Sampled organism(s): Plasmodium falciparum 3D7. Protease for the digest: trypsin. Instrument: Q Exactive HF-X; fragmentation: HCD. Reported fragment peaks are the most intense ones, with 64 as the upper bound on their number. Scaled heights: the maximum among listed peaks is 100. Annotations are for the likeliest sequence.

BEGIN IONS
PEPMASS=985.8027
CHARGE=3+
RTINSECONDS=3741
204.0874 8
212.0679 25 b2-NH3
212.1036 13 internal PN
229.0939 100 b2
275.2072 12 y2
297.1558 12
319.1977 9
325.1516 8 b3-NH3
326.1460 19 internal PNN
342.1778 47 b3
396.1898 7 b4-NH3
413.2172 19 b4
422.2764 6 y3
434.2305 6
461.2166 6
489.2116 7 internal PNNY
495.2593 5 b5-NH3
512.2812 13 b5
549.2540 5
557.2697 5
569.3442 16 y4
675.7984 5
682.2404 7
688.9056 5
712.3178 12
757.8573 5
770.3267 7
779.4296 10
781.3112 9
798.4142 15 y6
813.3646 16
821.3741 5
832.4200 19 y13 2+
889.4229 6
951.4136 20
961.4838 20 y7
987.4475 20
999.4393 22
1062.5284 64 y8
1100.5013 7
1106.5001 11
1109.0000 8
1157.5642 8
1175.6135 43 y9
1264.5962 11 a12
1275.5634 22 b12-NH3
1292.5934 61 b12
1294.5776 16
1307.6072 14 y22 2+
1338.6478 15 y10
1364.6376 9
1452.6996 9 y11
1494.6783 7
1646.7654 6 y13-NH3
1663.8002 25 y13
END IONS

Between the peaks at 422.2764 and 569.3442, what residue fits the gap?
Gap 147.0678: phenylalanine (F), residue mass 147.0684.

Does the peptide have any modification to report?
Nope.

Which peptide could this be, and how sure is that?
- NNIAVVEHDNGEPNNYLTYNDFFKK, near certain, 99%

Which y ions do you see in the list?
y2, y3, y4, y6, y7, y8, y9, y10, y11, y13 and y22.

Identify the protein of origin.
Acyl-CoA synthetase (PF3D7_0731600, Q8I6Z1), residues 77 to 101.